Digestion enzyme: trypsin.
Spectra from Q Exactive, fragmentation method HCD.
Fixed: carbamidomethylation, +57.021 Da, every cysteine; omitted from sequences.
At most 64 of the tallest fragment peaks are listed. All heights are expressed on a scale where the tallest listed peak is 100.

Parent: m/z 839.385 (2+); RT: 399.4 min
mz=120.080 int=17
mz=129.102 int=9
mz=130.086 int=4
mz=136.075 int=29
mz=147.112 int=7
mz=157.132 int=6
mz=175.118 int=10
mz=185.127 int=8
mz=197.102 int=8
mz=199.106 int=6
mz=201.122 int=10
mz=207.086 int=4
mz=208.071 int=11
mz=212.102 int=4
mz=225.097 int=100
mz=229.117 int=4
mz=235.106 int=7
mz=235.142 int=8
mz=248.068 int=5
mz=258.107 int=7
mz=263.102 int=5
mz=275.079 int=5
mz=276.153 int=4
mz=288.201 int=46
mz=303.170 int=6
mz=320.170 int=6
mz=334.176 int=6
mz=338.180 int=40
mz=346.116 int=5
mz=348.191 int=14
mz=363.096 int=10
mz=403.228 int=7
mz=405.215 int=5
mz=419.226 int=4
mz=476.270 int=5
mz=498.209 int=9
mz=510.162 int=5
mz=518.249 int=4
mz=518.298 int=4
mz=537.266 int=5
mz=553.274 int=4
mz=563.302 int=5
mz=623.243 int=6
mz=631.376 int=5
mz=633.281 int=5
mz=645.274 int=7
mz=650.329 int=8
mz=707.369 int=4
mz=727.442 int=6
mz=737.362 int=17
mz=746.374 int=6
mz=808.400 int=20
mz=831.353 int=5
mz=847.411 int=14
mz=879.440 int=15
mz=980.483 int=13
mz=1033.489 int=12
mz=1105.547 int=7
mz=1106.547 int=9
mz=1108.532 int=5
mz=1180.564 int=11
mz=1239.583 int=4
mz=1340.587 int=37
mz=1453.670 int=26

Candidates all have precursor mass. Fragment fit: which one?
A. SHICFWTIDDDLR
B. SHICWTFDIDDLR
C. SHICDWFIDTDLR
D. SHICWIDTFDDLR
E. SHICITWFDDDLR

The answer is A.

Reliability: 99%
Ions assigned: 175.12 (y1 +R), 288.20 (y2 +L), 403.23 (y3 +D), 518.25 (y4 +D), 633.28 (y5 +D), 847.41 (y7 +TI), 1033.49 (y8 +W), 1180.56 (y9 +F), 1340.59 (y10 +C), 1453.67 (y11 +I), 225.10 (b2 +SH), 338.18 (b3 +I), 498.21 (b4 +C), 645.27 (b5 +F), 831.35 (b6 +W), 207.09 (b2-H2O), 320.17 (b3-H2O), 197.10 (a2), 201.12 (int. ID-CO), 229.12 (int. ID), 120.08 (imm. F)
Probably mixed in: LAYVALDFEQEMQTAASSSSLEK, 3+, precursor 840.07. Ions: 147.11 (y1), 185.13 (b2), 276.15 (y2), 348.19 (b3), 476.27 (y4), 518.30 (b5), 563.30 (y5), 631.38 (b6), 650.33 (y6), 737.36 (y7), 808.40 (y8), 879.44 (y9), 980.48 (y10), 1239.58 (y12)